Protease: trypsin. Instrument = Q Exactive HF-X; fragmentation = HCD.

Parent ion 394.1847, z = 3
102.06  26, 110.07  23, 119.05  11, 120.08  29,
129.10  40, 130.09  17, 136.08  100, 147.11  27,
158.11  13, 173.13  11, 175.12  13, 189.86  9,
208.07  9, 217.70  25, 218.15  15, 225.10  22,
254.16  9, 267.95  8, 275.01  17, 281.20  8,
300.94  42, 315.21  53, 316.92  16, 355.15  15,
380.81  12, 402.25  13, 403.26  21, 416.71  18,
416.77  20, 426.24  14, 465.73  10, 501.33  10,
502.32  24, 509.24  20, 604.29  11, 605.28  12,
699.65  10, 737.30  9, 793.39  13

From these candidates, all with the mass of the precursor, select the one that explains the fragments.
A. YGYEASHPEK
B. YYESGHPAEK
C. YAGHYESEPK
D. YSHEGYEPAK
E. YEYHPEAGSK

Answer: D

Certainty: confident, 99%
Matched peaks: 136.08 immonium Y; 315.21 y3; 129.10 y1-H2O; 147.11 y1; 102.06 immonium E; 110.07 immonium H; 225.10 internal SH; 509.24 y9²⁺; 130.09 y1-NH3; 218.15 y2; 426.24 y4-H2O; 793.39 y7; 158.11 y3²⁺; 465.73 y8²⁺; 737.30 b6